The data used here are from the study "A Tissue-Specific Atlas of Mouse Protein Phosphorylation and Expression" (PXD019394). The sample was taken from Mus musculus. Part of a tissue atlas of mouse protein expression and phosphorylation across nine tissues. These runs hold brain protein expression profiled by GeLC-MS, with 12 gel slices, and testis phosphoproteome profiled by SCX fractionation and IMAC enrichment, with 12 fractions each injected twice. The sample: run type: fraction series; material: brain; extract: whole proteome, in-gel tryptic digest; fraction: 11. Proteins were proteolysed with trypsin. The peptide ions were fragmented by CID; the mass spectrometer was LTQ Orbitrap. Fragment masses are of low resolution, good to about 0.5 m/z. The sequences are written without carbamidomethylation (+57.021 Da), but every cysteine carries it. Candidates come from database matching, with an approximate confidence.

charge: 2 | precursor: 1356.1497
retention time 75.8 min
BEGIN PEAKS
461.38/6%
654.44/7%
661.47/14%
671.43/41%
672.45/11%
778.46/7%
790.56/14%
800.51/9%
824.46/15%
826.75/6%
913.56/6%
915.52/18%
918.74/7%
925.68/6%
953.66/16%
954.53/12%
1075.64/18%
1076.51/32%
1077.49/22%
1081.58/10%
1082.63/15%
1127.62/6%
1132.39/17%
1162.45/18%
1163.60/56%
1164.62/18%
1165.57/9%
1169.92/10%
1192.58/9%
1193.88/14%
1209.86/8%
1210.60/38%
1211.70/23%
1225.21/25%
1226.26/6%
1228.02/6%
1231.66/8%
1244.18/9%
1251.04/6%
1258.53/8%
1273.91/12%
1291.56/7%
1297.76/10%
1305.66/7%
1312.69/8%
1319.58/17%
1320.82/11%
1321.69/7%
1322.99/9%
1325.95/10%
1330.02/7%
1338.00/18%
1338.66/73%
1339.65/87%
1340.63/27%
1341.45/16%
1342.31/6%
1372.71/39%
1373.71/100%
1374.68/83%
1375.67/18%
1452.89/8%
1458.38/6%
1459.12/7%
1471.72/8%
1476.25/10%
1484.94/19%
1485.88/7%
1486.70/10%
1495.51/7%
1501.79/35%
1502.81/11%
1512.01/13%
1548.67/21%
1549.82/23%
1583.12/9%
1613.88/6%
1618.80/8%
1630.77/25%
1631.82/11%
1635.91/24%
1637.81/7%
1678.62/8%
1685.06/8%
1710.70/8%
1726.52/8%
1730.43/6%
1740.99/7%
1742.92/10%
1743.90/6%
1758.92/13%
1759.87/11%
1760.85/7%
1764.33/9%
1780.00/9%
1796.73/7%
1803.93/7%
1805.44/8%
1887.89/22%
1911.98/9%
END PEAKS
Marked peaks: 461.38: y4, 671.43: y6 +PI, 800.51: y7 +E, 915.52: y8 +D, 1162.45: y10 +SC, 1372.71: y12 +PL, 1501.79: y13 +Q[Deamidated], 1630.77: y14 +E, 1758.92: y15 +Q, 1887.89: y16 +E, 1225.21: y20^2, 661.47: b5, 824.46: b6 +Y, 1081.58: b8 +EQ, 1210.60: b9 +E, 1339.65: b10 +Q[Deamidated], 1549.82: b12 +PL, 1796.73: b14 +SC, 1911.98: b15 +D, 654.44: y6-17, 1613.88: y14-17, 1192.58: b9-18, 1618.80: b13-18, 1075.64: y9 or y18^2, 672.45: y6 13C, 1211.70: b9 13C, 1340.63: b10 13C, 1502.81: y13 13C, 1631.82: y14 13C, 1759.87: y15 13C
Call: YVWLVYEQEQ[Deamidated]PLSCDEPILSNK (more likely than not, 80%)
Measured neutral mass: 2710.285 Da